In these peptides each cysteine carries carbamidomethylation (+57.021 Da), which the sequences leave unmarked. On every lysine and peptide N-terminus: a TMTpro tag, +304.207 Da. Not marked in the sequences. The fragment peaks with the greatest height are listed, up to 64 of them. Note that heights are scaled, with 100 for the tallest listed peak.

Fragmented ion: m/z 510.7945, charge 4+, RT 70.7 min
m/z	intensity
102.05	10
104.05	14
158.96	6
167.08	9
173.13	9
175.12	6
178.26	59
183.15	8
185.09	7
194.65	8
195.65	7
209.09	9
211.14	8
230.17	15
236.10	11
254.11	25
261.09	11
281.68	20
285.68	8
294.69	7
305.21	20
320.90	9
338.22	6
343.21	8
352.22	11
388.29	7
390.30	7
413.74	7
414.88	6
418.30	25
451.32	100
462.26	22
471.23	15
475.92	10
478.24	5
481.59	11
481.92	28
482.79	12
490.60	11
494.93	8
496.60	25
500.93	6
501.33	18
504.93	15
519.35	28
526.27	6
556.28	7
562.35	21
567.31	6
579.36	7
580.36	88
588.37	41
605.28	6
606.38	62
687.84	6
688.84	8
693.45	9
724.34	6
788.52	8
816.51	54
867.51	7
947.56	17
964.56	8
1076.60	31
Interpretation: ITSPLMEPSSIEK
Assignment confidence: almost certain
Formula: C78[13C]14H156N16[15N]4O28S
Theoretical neutral mass: 2039.1470 Da
Cleavages seen: 10 of 12
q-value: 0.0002
Order not shown by the fragments: P4-L5
Peak labels:
immonium E: 102.05
immonium M: 104.05
int(SP-H2O): 167.08
int(PL-CO): 183.15
int(SP): 185.09
int(PL): 211.14
int(ME): 261.09
y(2)-H2O²⁺: 281.68
cleaved tag: 305.21
y(3)-H2O²⁺: 338.22
a(1): 390.30
b(1): 418.30
y(1): 451.32
int(PLME): 471.23
y(6)²⁺: 482.79
b(2)-H2O: 501.33
b(2): 519.35
y(2)-H2O: 562.35
y(2): 580.36
b(3)-H2O: 588.37
b(3): 606.38
y(3): 693.45
a(5): 788.52
b(5): 816.51
y(5): 867.51
b(6): 947.56
y(6): 964.56
b(7): 1076.60

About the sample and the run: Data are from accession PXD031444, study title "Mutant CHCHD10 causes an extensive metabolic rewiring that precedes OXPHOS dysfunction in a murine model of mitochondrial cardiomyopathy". Species sampled: Mus musculus. Conditions of this sample: material: heart. Proteins were subjected to digestion with trypsin. For these measurements the instrument was Orbitrap Fusion Lumos and fragmentation was done by HCD.